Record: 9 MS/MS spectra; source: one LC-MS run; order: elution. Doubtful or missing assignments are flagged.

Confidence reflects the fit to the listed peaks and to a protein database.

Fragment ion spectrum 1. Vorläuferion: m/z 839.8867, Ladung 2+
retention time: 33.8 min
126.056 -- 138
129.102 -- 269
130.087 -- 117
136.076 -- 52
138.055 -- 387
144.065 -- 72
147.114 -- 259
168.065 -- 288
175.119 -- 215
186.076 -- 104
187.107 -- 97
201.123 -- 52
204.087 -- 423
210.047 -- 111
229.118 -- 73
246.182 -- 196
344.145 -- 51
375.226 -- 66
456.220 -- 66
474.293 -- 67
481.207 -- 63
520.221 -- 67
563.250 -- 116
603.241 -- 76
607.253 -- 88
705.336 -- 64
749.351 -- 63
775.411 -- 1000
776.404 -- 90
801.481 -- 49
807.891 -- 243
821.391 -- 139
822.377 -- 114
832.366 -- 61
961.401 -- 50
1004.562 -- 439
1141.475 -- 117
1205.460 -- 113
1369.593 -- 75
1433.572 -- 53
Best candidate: RTM[Oxidation]DSPQEEDVEVK, probability 0.99
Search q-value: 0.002 | Species: Caenorhabditis elegans
Fragment annotation:
y1-H2O: 129.102
y1-NH3: 130.087
y1: 147.114
y2: 246.182
EDV internal: 344.145
y3: 375.226
b4-CH4SO: 456.220
y4: 474.293
b8^2+: 481.207
b4: 520.221
b10^2+: 603.241
b5: 607.253
prec-CH4SO^2+: 807.891
b7: 832.366
b8: 961.401
b10-CH4SO: 1141.475
b10: 1205.460
b12-CH4SO: 1369.593
b12: 1433.572

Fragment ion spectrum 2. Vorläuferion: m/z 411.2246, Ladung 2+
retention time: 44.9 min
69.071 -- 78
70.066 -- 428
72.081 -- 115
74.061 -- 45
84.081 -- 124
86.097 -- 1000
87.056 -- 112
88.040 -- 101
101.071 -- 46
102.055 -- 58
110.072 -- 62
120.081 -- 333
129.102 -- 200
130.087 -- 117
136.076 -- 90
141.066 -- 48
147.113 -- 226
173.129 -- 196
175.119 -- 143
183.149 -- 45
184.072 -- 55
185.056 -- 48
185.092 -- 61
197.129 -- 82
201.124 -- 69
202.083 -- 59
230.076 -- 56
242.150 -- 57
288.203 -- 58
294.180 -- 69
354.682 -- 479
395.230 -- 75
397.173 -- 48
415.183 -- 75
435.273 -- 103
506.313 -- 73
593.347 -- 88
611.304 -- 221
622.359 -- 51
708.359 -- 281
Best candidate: IPSETFK, probability 0.90
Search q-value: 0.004 | Species: Caenorhabditis elegans
Fragment annotation:
imm. P: 70.066
imm. T: 74.061
imm. K-NH3: 84.081
imm. L/I: 86.097
imm. E: 102.055
imm. F: 120.081
y1-H2O: 129.102
y1-NH3: 130.087
y1: 147.113
a2: 183.149
PS internal: 185.092
y2: 294.180
y6^2+: 354.682
y3: 395.230
PSET internal: 415.183
y5: 611.304
y6: 708.359

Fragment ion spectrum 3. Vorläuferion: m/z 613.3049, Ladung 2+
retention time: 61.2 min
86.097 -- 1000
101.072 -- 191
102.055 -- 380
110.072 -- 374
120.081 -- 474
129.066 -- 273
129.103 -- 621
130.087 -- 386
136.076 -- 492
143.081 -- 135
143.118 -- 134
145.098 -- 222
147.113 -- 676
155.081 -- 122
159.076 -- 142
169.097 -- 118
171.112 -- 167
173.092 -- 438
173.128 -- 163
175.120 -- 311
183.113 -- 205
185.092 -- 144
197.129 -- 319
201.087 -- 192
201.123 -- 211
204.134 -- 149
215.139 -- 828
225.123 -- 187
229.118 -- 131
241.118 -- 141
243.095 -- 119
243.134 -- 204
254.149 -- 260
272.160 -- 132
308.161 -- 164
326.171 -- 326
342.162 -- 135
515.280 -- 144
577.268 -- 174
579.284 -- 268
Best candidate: no reliable match

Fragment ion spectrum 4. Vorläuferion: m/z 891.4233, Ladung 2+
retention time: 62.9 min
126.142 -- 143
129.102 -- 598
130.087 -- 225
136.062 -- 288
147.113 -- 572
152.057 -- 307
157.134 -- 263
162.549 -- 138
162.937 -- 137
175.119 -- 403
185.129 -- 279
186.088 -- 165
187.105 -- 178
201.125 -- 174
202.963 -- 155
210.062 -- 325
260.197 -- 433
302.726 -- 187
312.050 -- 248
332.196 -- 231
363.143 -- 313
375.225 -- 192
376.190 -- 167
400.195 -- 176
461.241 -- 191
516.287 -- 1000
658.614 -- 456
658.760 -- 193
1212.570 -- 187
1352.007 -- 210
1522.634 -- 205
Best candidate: unknown

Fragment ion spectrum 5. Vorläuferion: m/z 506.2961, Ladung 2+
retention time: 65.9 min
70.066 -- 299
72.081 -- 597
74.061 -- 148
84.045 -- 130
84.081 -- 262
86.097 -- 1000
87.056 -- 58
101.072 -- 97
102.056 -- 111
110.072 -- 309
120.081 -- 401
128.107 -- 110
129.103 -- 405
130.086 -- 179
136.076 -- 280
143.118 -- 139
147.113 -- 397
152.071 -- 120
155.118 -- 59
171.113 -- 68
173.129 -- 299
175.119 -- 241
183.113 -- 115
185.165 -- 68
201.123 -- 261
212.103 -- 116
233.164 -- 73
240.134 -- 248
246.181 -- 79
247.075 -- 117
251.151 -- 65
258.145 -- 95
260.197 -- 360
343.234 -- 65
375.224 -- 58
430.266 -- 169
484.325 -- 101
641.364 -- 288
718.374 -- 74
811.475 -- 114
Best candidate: VTGLPNPSVK, probability 0.95
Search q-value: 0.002 | Species: Caenorhabditis elegans
Fragment annotation:
imm. P: 70.066
imm. V: 72.081
imm. T: 74.061
imm. K-NH3: 84.081
imm. L/I: 86.097
imm. N: 87.056
y1-H2O: 129.103
y1-NH3: 130.086
GL-CO internal: 143.118
y1: 147.113
GL internal: 171.113
a2: 173.129
b2-H2O: 183.113
b2: 201.123
PN internal: 212.103
b3-H2O: 240.134
y2: 246.181
b3: 258.145
y4: 430.266
y6: 641.364
y8: 811.475

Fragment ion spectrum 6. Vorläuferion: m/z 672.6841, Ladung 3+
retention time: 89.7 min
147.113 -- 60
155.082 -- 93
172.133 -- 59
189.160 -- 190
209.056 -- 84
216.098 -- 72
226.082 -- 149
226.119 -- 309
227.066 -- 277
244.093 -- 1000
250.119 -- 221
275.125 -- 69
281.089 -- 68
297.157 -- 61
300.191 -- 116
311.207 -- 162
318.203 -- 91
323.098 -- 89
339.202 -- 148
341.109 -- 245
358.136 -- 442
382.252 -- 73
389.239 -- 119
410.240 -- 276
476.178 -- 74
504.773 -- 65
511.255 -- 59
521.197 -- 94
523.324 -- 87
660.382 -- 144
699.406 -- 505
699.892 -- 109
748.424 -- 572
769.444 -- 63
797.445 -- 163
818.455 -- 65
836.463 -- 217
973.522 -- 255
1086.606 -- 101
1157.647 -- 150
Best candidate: unassigned

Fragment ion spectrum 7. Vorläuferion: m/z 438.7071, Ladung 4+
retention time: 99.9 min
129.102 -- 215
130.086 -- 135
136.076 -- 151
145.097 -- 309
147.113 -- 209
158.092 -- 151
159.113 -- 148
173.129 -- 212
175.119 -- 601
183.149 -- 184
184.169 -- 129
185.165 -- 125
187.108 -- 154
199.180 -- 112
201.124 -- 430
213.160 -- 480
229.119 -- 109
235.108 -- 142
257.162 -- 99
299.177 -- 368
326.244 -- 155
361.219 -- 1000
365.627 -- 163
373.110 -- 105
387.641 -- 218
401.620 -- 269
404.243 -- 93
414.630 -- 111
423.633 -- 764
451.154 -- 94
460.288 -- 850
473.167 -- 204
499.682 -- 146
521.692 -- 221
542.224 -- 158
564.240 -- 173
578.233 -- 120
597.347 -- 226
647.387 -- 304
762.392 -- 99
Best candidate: no confident match

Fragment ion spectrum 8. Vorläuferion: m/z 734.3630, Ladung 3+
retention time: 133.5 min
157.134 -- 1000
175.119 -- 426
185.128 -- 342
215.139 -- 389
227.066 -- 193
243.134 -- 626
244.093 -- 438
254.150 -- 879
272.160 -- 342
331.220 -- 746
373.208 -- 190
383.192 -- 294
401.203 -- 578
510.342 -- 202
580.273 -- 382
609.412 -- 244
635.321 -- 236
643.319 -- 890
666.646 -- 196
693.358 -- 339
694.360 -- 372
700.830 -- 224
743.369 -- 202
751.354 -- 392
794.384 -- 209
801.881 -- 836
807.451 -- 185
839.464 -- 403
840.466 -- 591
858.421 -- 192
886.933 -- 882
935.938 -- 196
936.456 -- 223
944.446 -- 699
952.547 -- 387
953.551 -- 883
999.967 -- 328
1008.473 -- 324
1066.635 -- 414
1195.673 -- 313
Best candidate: not identified

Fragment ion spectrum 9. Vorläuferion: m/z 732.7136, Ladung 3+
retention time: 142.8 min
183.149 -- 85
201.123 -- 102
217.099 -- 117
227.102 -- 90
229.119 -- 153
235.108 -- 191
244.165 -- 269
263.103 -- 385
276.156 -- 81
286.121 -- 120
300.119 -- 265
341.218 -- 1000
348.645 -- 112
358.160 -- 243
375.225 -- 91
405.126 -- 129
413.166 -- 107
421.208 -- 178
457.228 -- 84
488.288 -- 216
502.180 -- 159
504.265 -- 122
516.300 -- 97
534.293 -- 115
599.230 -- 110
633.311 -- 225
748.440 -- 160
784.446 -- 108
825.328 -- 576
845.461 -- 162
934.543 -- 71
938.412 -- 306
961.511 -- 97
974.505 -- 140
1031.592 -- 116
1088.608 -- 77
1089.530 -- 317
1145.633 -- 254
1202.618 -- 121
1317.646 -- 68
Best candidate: not identified

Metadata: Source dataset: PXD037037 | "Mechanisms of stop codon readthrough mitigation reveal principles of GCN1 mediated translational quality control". Organisms in this study: Caenorhabditis elegans and Homo sapiens. Protease for the digest: trypsin. Which instrument and fragmentation? Q Exactive HF and HCD.